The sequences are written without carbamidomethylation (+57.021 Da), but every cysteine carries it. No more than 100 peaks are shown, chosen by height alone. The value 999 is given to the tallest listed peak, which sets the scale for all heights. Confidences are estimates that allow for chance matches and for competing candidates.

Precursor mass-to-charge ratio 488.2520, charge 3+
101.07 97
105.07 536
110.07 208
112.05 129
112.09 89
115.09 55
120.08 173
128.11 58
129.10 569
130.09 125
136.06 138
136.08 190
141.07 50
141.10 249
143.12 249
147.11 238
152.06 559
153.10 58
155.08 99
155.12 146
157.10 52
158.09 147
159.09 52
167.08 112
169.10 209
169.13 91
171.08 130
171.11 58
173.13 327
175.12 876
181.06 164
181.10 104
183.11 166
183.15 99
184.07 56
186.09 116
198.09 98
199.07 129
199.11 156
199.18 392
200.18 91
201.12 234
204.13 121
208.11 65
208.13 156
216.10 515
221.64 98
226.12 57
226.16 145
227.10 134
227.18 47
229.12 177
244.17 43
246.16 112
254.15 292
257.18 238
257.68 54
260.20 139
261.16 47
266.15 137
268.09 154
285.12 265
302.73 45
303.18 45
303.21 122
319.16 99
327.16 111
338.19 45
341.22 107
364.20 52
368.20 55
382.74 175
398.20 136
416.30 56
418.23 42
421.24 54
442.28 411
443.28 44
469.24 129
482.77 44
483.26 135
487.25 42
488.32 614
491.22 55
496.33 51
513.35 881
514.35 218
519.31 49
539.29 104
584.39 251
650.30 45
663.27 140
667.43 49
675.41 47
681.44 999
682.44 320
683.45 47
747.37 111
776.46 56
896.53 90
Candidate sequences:
* SQS(ph)LANTPAPIKR (confidence 85%)
* SQSLANT(ph)PAPIKR (confidence 15%)
Too few site-determining ions to place the modification firmly.
Molecular formula: C59H104N19O22P | Precursor mass error: +0.1 ppm | Explained intensity: 37% | Cleavages seen: 8 of 12 | Organism: Neurospora crassa | Neutral mass: 1461.734 Da | Order taken from the database: S1-Q2, S3-A5, N6-T7
Marked peaks (top candidate):
mz,ion
175.12,y1+ +R
303.21,y2+ +K
416.30,y3+ +I
513.35,y4+ +P
257.18,y4++
584.39,y5+ +A
681.44,y6+ +P
341.22,y6++
896.53,y8+ +NT
216.10,b2+ +SQ
158.09,y1-NH3+
496.33,y4-NH3+
382.74,y7-H2O++
198.09,b2-H2O+
199.07,b2-NH3+
285.12,b3-H3PO4+
398.20,b4-H3PO4+
469.24,b5-H3PO4+
266.15,PAP internal
101.07,imm(Q)
112.09,imm(R-NH3)
257.68,y4++ isotope
514.35,y4+ isotope
682.44,y6+ isotope
683.45,y6+ 2nd isotope

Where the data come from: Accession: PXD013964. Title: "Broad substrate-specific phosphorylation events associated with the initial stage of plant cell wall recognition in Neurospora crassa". Biological source: Neurospora crassa. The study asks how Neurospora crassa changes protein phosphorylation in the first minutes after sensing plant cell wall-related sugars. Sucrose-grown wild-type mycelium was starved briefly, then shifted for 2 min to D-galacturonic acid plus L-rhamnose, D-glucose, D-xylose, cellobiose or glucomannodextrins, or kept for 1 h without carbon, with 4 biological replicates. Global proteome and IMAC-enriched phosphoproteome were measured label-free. Protease for the digest: trypsin. Which instrument? Q Exactive.